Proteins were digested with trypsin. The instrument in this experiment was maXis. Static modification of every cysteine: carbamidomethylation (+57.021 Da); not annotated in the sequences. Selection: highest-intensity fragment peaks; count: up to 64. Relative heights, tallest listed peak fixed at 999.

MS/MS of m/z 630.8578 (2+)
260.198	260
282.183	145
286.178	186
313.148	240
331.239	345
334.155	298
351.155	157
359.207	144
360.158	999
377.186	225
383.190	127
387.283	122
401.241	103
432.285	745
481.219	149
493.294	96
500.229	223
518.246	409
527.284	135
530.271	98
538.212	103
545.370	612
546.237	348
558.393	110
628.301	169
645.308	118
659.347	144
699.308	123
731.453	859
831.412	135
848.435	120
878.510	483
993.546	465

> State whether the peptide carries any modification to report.
No, nothing to report.

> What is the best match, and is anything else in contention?
GIPDFWLTALK
Confidence: secure, 99%

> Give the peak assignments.
260.198 y2; 286.178 internal-LTA; 331.239 y3; 334.155 internal-FW; 360.158 internal-PDF; 383.190 b4; 432.285 y4; 530.271 b5; 545.370 y5; 546.237 internal-PDFW; 731.453 y6; 878.510 y7; 993.546 y8

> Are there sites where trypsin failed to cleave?
No site was missed.